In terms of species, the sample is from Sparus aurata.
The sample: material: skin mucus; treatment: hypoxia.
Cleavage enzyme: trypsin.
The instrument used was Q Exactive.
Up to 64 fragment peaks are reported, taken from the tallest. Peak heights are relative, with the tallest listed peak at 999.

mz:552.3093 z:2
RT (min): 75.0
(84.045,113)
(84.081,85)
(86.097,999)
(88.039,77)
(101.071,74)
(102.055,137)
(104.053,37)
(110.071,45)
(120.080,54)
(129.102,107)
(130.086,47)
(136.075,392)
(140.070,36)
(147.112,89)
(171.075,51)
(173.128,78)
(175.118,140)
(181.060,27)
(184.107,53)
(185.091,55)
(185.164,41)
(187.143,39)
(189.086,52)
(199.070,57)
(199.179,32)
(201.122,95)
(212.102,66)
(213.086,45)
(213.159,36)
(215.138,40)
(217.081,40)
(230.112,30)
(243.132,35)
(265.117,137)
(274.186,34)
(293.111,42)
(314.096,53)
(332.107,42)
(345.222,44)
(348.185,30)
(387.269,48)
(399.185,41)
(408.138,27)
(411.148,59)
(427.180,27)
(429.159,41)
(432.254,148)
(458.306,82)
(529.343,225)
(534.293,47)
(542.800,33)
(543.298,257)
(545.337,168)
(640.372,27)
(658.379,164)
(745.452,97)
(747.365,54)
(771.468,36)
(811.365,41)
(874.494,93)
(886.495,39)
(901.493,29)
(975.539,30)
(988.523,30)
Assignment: QTESLLSGLR - fairly high
Mods: none
Molecular formula: C46H82N14O17
Mass error: +5.3 ppm
Share of listed intensity explained: 51%
Cleavages seen: 7 of 9
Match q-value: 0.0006
Protein's organism: Sparus aurata
Measured neutral mass: 1102.604 Da
Residues the ladder does not order: S4-L5, G8-L9
Assignments:
(84.045,113) "imm E-H2O"
(84.081,85) "unassigned"
(86.097,999) "imm L/I"
(88.039,77) "unassigned"
(101.071,74) "a1"
(102.055,137) "imm E"
(104.053,37) "unassigned"
(110.071,45) "unassigned"
(120.080,54) "unassigned"
(129.102,107) "unassigned"
(130.086,47) "unassigned"
(136.075,392) "unassigned"
(140.070,36) "unassigned"
(147.112,89) "unassigned"
(171.075,51) "unassigned"
(173.128,78) "int. SL-CO"
(175.118,140) "y1"
(181.060,27) "unassigned"
(184.107,53) "unassigned"
(185.091,55) "unassigned"
(185.164,41) "unassigned"
(187.143,39) "unassigned"
(189.086,52) "int. ES-CO"
(199.070,57) "int. ES-H2O"
(199.179,32) "unassigned"
(201.122,95) "int. SL"
(212.102,66) "b2-H2O"
(213.086,45) "b2-NH3"
(213.159,36) "unassigned"
(215.138,40) "unassigned"
(217.081,40) "int. ES"
(230.112,30) "b2"
(243.132,35) "unassigned"
(265.117,137) "unassigned"
(274.186,34) "unassigned"
(293.111,42) "unassigned"
(314.096,53) "unassigned"
(332.107,42) "unassigned"
(345.222,44) "y3"
(348.185,30) "unassigned"
(387.269,48) "unassigned"
(399.185,41) "unassigned"
(408.138,27) "unassigned"
(411.148,59) "unassigned"
(427.180,27) "unassigned"
(429.159,41) "b4-NH3"
(432.254,148) "y4"
(458.306,82) "unassigned"
(529.343,225) "unassigned"
(534.293,47) "unassigned"
(542.800,33) "unassigned"
(543.298,257) "prec-H2O^2"
(545.337,168) "y5"
(640.372,27) "unassigned"
(658.379,164) "unassigned"
(745.452,97) "y7"
(747.365,54) "unassigned"
(771.468,36) "unassigned"
(811.365,41) "unassigned"
(874.494,93) "y8"
(886.495,39) "unassigned"
(901.493,29) "unassigned"
(975.539,30) "y9"
(988.523,30) "unassigned"